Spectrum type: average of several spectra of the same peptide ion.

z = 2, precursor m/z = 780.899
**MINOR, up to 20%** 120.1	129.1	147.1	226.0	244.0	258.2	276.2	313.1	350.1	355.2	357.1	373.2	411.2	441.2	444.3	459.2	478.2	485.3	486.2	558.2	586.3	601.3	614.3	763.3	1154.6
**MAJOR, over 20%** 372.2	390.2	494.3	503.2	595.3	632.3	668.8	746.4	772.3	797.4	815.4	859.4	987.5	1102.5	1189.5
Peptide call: Q(-17.03)LFSDKLNEINEK (confident, 99%)
Formula: C69H109N17O24; Bond coverage: 11 of 12; From protein: Carbamoyl-phosphate synthase [ammonia], mitochondrial (Cps1, P07756); Taxon: Rattus norvegicus; Residues the ladder does not order: Q1-L2
Ions assigned: 120.1 F immonium, 129.1 y1-H2O, 147.1 y1, 258.2 y2-H2O, 276.2 y2, 355.2 b3-NH3, 372.2 b3, 390.2 y3, 441.2 b4-H2O, 459.2 b4, 486.2 y4-NH3, 494.3 y8^2, 503.2 y4, 586.3 b10^2 or y10-H2O^2, 595.3 y10^2, 614.3 y5-H2O, 632.3 y5, 668.8 y11^2, 746.4 y6, 772.3 precursor-H2O^2, 797.4 b7-H2O, 815.4 b7, 859.4 y7, 987.5 y8, 1102.5 y9, 1154.6 b10-NH3, 1189.5 y10

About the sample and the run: Sample species: Rattus norvegicus. Dissociation method: CID. The fragment scans are low resolution (about ±0.5 m/z).